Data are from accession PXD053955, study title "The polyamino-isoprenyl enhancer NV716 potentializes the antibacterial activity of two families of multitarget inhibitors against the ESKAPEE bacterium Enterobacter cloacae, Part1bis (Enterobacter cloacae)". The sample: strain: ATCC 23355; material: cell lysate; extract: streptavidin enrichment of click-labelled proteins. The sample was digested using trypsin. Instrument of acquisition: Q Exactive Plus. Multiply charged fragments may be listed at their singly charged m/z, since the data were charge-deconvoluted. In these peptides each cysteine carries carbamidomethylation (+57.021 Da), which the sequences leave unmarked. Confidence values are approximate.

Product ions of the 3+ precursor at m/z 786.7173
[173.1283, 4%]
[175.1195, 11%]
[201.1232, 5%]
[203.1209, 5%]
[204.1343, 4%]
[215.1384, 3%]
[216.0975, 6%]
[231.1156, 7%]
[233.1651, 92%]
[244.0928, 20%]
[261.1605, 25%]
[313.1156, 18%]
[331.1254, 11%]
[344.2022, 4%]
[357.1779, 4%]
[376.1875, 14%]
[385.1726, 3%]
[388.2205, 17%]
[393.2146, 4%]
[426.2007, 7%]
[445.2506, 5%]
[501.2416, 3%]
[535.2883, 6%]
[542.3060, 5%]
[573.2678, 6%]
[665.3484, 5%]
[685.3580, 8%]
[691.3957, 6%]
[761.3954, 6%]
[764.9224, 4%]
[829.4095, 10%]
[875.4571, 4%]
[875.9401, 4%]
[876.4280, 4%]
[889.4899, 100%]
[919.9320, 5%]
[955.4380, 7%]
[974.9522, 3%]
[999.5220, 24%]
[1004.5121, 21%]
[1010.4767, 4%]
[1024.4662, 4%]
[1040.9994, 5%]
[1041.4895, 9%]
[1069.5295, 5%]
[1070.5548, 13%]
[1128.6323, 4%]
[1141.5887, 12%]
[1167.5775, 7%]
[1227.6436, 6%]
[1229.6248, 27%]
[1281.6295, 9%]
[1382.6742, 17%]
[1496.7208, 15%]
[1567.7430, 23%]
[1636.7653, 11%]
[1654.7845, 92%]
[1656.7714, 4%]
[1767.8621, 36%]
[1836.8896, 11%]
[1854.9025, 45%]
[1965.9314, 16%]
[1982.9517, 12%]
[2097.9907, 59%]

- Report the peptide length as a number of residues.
  21 residues long.

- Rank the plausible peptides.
  FIDQSISANTNYDPTRFPSGK
Assignment confidence: 99%
Competing matches: none in contention

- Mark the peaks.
  173.1283 internal-SI-CO | 201.1232 internal-SI | 204.1343 y2 | 216.0975 internal-QS | 233.1651 a2 | 244.0928 internal-DQ | 261.1605 b2 | 313.1156 internal-DQS-H2O | 331.1254 internal-DQS | 357.1779 internal-IDQ | 376.1875 b3 | 388.2205 y4 | 445.2506 y8++ | 535.2883 y5 | 573.2678 b5-H2O | 691.3957 y6 | 889.4899 y8 | 1004.5121 y9 | 1167.5775 y10 | 1281.6295 y11 | 1382.6742 y12 | 1496.7208 y13 | 1567.7430 y14 | 1636.7653 y15-H2O | 1654.7845 y15 | 1767.8621 y16 | 1836.8896 y17-H2O | 1854.9025 y17 | 1965.9314 y18-NH3 | 1982.9517 y18 | 2097.9907 y19

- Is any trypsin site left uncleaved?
  1 altogether: after R16.

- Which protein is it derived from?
  Ribonucleoside-diphosphate reductase (DN595_02570, A0AB37VNB7), residues 688 to 708 (shared; other genes: 8).